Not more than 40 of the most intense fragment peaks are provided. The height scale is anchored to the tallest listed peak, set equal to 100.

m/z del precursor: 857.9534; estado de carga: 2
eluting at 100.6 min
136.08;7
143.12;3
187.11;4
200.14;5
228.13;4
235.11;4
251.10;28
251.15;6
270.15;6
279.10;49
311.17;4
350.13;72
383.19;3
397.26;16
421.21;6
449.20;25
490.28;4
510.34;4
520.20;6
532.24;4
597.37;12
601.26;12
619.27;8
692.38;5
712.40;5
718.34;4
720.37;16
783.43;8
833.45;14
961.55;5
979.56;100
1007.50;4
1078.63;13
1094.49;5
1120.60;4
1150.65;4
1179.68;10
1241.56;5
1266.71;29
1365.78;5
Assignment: DYAVSTVPVADSLHLK
Chance of being right: 99%
Error: -0.9 ppm
Backbone bonds with an ion: 11 of 15
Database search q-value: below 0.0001
From protein: N(G),N(G)-dimethylarginine dimethylaminohydrolase 1 (Ddah1, Q9CWS0)
Organism: Mus musculus
Precursor neutral mass: 1713.892 Da
Peak assignments:
imm. Y	136.08
int. VS	187.11
int. YA	235.11
a2	251.10
int. LH	251.15
b2	279.10
b3	350.13
int. PVAD	383.19
y3	397.26
a4	421.21
b4	449.20
y9²⁺	490.28
y4	510.34
y5	597.37
b6-H2O	619.27
y6	712.40
b7-H2O	718.34
y7	783.43
y9-H2O	961.55
y9	979.56
y10	1078.63
y11	1179.68
y12	1266.71
y13	1365.78

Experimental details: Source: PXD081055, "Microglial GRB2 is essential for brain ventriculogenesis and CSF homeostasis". The sample under study is from Mus musculus. The digest was prepared with trypsin. Mass spectrometer Q Exactive Plus, fragmentation HCD.